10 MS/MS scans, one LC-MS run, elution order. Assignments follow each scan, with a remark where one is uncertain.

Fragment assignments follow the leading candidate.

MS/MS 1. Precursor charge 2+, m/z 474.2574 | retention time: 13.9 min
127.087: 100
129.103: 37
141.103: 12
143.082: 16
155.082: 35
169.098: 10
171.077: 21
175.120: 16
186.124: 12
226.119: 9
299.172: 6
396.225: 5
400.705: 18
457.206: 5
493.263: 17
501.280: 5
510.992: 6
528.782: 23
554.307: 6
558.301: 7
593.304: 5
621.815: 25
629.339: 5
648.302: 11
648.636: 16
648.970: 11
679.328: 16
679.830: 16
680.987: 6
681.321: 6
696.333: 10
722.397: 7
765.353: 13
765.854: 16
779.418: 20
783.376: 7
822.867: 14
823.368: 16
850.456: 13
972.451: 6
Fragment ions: [(141.103, "a2"), (169.098, "b2"), (175.120, "y1"), (226.119, "b3"), (554.307, "y6"), (722.397, "y8"), (779.418, "y9"), (850.456, "y10")]
Peptide call: PAGPAGPAGPR
Reliability: high
Mods: none; Termini: one end was not made by the enzyme; Order not fixed by the main ion series: P4-A5, G6-P10

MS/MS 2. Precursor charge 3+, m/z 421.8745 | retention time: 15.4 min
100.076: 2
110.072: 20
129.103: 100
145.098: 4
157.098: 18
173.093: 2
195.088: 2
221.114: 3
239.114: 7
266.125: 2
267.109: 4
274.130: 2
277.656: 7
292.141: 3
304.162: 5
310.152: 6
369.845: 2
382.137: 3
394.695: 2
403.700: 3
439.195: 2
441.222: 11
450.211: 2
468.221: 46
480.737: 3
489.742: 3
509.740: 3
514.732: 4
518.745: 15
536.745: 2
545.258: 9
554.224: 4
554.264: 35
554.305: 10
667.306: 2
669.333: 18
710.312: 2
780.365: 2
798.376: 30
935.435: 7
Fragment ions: [(110.072, "imm(H)"), (129.103, "a2"), (145.098, "internal-AT-CO"), (157.098, "b2"), (173.093, "internal-AT"), (221.114, "y3++"), (239.114, "internal-TH"), (267.109, "internal-HE"), (277.656, "y4++"), (292.141, "internal-ATH-H2O"), (304.162, "y2"), (310.152, "internal-ATH"), (369.845, "y9+++"), (382.137, "internal-HED"), (439.195, "internal-ATHE"), (441.222, "y3"), (468.221, "y7++"), (509.740, "y8-H2O++"), (518.745, "y8++"), (545.258, "y9-H2O++"), (554.264, "y9++"), (554.305, "y4"), (669.333, "y5"), (710.312, "b7"), (780.365, "y6-H2O"), (798.376, "y6"), (935.435, "y7")]
Peptide call: GVATHEDIHRE
Reliability: high
Mods: none; Termini: one end was not made by the enzyme; Order not fixed by the main ion series: G1-V2, R10-E11

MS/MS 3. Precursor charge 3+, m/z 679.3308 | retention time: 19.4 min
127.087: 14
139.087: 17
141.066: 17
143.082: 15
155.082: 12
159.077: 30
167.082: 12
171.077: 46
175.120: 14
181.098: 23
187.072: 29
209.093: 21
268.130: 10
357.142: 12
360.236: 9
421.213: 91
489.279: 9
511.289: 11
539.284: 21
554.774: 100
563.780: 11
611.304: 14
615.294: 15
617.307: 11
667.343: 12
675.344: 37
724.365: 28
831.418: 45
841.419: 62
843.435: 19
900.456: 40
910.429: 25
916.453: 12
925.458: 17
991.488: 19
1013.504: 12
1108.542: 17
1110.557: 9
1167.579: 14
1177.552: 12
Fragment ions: [(159.077, "a2"), (175.120, "y1"), (187.072, "b2"), (268.130, "internal-GPP(+15.99)"), (357.142, "b4"), (360.236, "y3"), (489.279, "y4"), (617.307, "y19+++"), (675.344, "y6"), (724.365, "y15-H2O++"), (831.418, "y17-H2O++"), (843.435, "y8"), (900.456, "y9"), (916.453, "y19-H2O++"), (925.458, "y19++"), (1013.504, "y10"), (1110.557, "y11"), (1167.579, "y12")]
Peptide call: GEP(+15.99)GP(+15.99)TGIQGPP(+15.99)GPAGEEGKR
Reliability: low
Runners-up: GEP(+15.99)GPTGIQGP(+15.99)P(+15.99)GPAGEEGKR [very low]

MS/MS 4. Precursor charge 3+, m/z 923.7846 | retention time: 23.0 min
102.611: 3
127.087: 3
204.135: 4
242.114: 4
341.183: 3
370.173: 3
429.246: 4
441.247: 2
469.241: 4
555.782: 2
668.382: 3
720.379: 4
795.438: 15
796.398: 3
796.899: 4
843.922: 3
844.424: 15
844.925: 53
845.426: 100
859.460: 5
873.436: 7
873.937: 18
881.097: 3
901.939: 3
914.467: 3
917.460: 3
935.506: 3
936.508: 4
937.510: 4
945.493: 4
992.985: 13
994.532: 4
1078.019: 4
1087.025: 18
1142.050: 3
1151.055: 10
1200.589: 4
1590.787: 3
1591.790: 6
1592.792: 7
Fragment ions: [(242.114, "b3"), (341.183, "internal-P(+15.99)GAV"), (370.173, "b5"), (441.247, "a6"), (469.241, "b6"), (881.097, "y31+++"), (992.985, "y23-H2O++"), (1078.019, "y25-H2O++"), (1087.025, "y25++"), (1142.050, "y27-H2O++"), (1151.055, "y27++"), (1200.589, "y28++")]
Peptide call: GAP(+15.99)GAVGAP(+15.99)GPAGATGDRGEAGPAGPAGPAGP(+15.99)R
Reliability: very low
Runners-up: GAP(+15.99)GAVGAP(+15.99)GPAGATGDRGEAGPAGPAGP(+15.99)AGPR [very low]; GAP(+15.99)GAVGAP(+15.99)GPAGATGDRGEAGPAGP(+15.99)AGPAGPR [very low]

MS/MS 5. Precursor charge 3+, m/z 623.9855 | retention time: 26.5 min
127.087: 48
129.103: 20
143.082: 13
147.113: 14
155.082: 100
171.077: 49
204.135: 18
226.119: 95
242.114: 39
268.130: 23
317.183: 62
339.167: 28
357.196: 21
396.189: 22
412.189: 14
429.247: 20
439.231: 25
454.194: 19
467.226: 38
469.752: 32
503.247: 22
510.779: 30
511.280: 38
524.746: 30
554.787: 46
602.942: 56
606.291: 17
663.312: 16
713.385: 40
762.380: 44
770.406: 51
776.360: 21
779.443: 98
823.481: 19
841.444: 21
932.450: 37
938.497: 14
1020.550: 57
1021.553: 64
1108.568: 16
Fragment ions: [(129.103, "a2"), (147.113, "y1"), (204.135, "y2"), (226.119, "internal-GPA"), (242.114, "internal-P(+15.99)GA"), (268.130, "internal-GPP(+15.99)"), (317.183, "y3"), (339.167, "internal-PP(+15.99)GA"), (357.196, "y7++"), (396.189, "internal-P(+15.99)GPAG"), (469.752, "y10++"), (503.247, "y5"), (554.787, "y12++"), (713.385, "y7"), (762.380, "b9"), (770.406, "y8"), (841.444, "y9"), (932.450, "b11"), (938.497, "y10"), (1108.568, "y12")]
Peptide call: VGPP(+15.99)GPP(+15.99)GAP(+15.99)GPAGPLGEP(+15.99)GK
Reliability: very low

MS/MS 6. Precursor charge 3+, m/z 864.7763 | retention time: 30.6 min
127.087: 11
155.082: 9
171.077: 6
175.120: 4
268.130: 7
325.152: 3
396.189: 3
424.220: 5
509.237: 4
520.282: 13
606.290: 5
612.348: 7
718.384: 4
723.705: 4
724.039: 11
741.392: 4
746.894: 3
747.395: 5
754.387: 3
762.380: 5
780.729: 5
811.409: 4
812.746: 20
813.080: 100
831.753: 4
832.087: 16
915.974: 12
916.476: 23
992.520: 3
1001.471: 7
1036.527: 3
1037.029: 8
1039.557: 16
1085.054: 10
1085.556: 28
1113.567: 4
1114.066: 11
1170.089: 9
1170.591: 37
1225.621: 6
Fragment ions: [(175.120, "y1"), (268.130, "internal-GPP(+15.99)"), (325.152, "internal-GPP(+15.99)G"), (396.189, "internal-P(+15.99)GPAG"), (424.220, "b5"), (509.237, "internal-P(+15.99)GPP(+15.99)GA"), (520.282, "y10++"), (612.348, "y6"), (718.384, "y14++"), (741.392, "y7"), (746.894, "y15++"), (747.395, "y15++ 13C"), (762.380, "b9"), (812.746, "y26+++"), (831.753, "y27+++"), (915.974, "y19++"), (916.476, "y19++ 13C"), (1036.527, "y22++"), (1037.029, "y22++ 13C"), (1039.557, "y10"), (1085.054, "y23++"), (1113.567, "y24++"), (1170.089, "y25++"), (1225.621, "y12")]
Peptide call: VGPP(+15.99)GPP(+15.99)GAP(+15.99)GPAGPLGEP(+15.99)GKEGPP(+15.99)GLR
Reliability: very low

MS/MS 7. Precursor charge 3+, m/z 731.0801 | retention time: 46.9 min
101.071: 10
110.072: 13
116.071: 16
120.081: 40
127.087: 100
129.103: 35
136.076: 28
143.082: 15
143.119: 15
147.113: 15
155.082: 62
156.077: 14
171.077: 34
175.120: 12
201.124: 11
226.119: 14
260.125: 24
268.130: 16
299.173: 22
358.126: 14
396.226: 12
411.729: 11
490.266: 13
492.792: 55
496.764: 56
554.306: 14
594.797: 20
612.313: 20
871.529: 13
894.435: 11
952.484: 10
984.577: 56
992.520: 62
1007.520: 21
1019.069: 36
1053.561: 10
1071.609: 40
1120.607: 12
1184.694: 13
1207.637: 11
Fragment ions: [(127.087, "a2"), (129.103, "y1-H2O"), (143.082, "internal-P(+15.99)G-CO"), (147.113, "y1"), (155.082, "b2"), (171.077, "internal-P(+15.99)G"), (201.124, "internal-SL"), (268.130, "b3"), (299.173, "internal-P(+15.99)GK"), (396.226, "internal-PP(+15.99)GK"), (492.792, "y9++"), (871.529, "y8"), (894.435, "b10"), (984.577, "y9"), (1007.520, "b11"), (1019.069, "y20++"), (1071.609, "y10"), (1120.607, "b12"), (1184.694, "y11"), (1207.637, "b13")]
Peptide call: GPP(+15.99)GKP(+15.99)GPSSLLSP(+15.99)GDINLLVK
Reliability: very low

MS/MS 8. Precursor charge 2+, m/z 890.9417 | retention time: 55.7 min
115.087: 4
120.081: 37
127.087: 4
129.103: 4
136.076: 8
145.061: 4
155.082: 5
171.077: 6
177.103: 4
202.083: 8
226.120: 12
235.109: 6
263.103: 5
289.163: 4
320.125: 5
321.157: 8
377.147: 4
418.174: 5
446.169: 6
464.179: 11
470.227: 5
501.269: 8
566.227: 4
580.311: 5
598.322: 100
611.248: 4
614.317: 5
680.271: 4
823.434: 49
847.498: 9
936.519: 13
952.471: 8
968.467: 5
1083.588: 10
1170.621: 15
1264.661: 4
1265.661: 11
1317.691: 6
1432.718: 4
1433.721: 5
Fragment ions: [(120.081, "imm(F)"), (129.103, "y1-H2O"), (145.061, "b2"), (202.083, "b3"), (226.120, "internal-PQ"), (235.109, "internal-FS"), (263.103, "internal-FD"), (320.125, "internal-GFD"), (377.147, "internal-GGFD"), (446.169, "b5-H2O"), (464.179, "b5"), (501.269, "y4"), (580.311, "y5-H2O"), (598.322, "y5"), (611.248, "b6"), (680.271, "b7-H2O"), (823.434, "y7"), (936.519, "y8"), (1083.588, "y9"), (1170.621, "y10"), (1317.691, "y11"), (1432.718, "y12"), (1433.721, "y12 13C")]
Peptide call: SGGFDFSFLPQPPQEK
Reliability: fairly high
Mods: none; Termini: one end was not made by the enzyme; Order not fixed by the main ion series: S1-G2, P10-Q11, P13-K16

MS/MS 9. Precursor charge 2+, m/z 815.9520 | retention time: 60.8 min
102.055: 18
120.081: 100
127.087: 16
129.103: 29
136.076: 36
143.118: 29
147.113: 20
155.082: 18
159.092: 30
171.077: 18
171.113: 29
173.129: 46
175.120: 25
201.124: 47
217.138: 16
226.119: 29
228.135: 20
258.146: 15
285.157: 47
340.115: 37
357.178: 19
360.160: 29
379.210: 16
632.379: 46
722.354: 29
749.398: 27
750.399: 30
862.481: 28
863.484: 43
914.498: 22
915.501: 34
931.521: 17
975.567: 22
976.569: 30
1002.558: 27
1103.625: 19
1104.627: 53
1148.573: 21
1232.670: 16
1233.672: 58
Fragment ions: [(102.055, "imm(E)"), (120.081, "imm(F)"), (143.118, "a2"), (171.113, "b2"), (175.120, "y1"), (228.135, "internal-NL"), (285.157, "b3"), (357.178, "internal-NLE"), (379.210, "y3"), (749.398, "y6"), (750.399, "y6 13C"), (862.481, "y7"), (863.484, "y7 13C"), (975.567, "y8"), (976.569, "y8 13C"), (1103.625, "y9"), (1104.627, "y9 13C"), (1232.670, "y10"), (1233.672, "y10 13C")]
Peptide call: VANLEQLIQLEFGR picked at isotope +1
Reliability: fairly high
Runners-up: VANLEQ(+0.98)LIQLEFGR [very low]
Mods: none; Order not fixed by the main ion series: V1-A2, Q9-E11, F12-G13

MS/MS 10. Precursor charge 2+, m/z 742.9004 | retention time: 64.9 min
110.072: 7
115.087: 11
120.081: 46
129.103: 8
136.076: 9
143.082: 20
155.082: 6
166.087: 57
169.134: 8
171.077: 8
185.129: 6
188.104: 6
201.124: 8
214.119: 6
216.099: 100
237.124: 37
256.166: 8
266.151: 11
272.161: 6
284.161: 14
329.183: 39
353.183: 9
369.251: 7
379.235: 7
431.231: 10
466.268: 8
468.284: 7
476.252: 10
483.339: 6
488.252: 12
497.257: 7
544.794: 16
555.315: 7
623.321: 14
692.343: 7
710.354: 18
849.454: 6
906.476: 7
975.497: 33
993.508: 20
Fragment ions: [(115.087, "internal-AA-CO"), (120.081, "imm(F)"), (143.082, "internal-AA"), (166.087, "y1"), (185.129, "internal-IA"), (188.104, "a2"), (201.124, "internal-SI"), (214.119, "internal-AAA"), (216.099, "b2"), (237.124, "y2"), (256.166, "internal-IAA"), (266.151, "internal-SPV-H2O"), (272.161, "internal-SIA"), (284.161, "internal-SPV"), (329.183, "b3"), (431.231, "internal-FSPV"), (468.284, "internal-PVSIA"), (476.252, "b4"), (623.321, "b5"), (692.343, "b6-H2O"), (710.354, "b6"), (906.476, "b8"), (975.497, "b9-H2O"), (993.508, "b9")]
Peptide call: TNIFFSPVSIAAAF
Reliability: high
Mods: none; Termini: one end was not made by the enzyme; Order not fixed by the main ion series: T1-N2, P7-V8, I10-A12

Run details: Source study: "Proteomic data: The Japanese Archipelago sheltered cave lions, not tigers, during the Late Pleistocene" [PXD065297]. Modern bone powder (20 mg) incubated in 50 mM ammonium bicarbonate at 65 °C, BCA-quantified, 20 µg digested overnight with trypsin, C18 StageTip cleanup; nanoLC C18 15 cm column, 77-min gradient, Orbitrap DDA. Experimental condition: organism: Panthera tigris; material: bone; setting: modern museum specimen; extract: ammonium bicarbonate extraction, trypsin digestion. The peptides come from proteins digested with trypsin. Precursors were fragmented using HCD; instrument: Orbitrap Exploris 480.